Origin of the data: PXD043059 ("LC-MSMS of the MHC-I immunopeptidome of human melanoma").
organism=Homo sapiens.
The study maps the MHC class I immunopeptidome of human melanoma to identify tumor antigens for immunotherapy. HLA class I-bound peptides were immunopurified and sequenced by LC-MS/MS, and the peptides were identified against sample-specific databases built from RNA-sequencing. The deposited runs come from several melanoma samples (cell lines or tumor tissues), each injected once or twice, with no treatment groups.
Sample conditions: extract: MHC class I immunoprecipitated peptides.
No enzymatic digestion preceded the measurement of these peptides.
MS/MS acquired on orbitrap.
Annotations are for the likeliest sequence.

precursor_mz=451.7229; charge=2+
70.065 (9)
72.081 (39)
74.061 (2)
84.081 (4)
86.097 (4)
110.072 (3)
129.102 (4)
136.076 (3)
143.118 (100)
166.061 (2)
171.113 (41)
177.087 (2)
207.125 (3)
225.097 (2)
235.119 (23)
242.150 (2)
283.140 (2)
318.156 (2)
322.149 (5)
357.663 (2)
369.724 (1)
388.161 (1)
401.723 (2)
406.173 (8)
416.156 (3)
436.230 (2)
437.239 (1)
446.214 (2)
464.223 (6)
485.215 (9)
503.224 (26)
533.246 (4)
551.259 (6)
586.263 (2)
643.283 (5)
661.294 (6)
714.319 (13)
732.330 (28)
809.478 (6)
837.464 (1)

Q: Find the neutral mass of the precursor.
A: 901.431 Da, found by subtracting 1.00728 from the m/z and multiplying the difference by 2.

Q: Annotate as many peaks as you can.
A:
  406.17 y3 +HSY
  503.22 y4 +P
  661.29 y6 +GT
  732.33 y7 +A
  171.11 b2 +AV
  242.15 b3 +A
  388.16 y3-H2O
  485.22 y4-H2O
  586.26 y5-H2O
  643.28 y6-H2O
  322.15 y6-H2O^2
  714.32 y7-H2O
  357.66 y7-H2O^2
  143.12 a2
  207.13 internal PH-CO
  225.10 internal HS
  235.12 internal PH
  70.07 imm(P)
  72.08 imm(V)
  74.06 imm(T)
  110.07 imm(H)
  136.08 imm(Y)

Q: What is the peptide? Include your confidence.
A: AVAGTPHSY - 0.99

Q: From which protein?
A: Beta-secretase 2 (BACE2, Q9Y5Z0), residues 117 to 125.